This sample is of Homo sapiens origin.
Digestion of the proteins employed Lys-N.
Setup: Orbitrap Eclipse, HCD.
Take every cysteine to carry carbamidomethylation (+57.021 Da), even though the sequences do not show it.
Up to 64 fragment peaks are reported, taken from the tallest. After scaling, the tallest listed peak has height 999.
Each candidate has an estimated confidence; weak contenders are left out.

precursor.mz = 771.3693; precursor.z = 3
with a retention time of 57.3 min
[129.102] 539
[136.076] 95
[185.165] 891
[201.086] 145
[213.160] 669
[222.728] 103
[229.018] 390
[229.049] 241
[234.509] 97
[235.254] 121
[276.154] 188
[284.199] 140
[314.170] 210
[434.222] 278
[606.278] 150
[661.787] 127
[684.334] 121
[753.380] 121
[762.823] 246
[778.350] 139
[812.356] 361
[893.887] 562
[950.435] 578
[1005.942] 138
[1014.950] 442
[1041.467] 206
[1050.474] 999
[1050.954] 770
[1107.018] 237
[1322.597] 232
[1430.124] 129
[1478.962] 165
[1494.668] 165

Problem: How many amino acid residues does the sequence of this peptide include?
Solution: 22 residues.

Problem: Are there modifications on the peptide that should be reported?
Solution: No, none.

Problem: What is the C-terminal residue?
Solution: Glutamate (E).

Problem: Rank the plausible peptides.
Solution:
- VLAELYVSDREGSDATGDGTKE | confident

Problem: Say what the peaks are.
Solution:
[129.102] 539 ?
[136.076] 95 Imm-Y
[185.165] 891 a2
[201.086] 145 int(AE)
[213.160] 669 b2
[222.728] 103 ?
[229.018] 390 ?
[229.049] 241 ?
[234.509] 97 ?
[235.254] 121 ?
[276.154] 188 y2
[284.199] 140 b3
[314.170] 210 int(LAE)
[434.222] 278 y4
[606.278] 150 y6
[661.787] 127 y13^2
[684.334] 121 ?
[753.380] 121 ?
[762.823] 246 y15^2
[778.350] 139 y8
[812.356] 361 y16^2
[893.887] 562 y17^2
[950.435] 578 y18^2
[1005.942] 138 y19-H2O^2
[1014.950] 442 y19^2
[1041.467] 206 y20-H2O^2
[1050.474] 999 y20^2
[1050.954] 770 ?
[1107.018] 237 y21^2
[1322.597] 232 y13
[1430.124] 129 ?
[1478.962] 165 ?
[1494.668] 165 ?

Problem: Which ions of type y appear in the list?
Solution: y2, y4, y6, y8, y13, y15, y16, y17, y18, y19, y20 and y21.

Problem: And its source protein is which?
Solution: Asparagine--tRNA ligase, cytoplasmic (NARS1, O43776), residues 2 to 23.

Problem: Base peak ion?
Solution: Ion: y20^2. m/z: 1050.474. Corresponds to the last 20 residues (AELYVSDREGSDATGDGTKE), charge 2+.

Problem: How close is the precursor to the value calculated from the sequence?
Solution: We calculate m/z 771.3678, so the error is +1.9 ppm.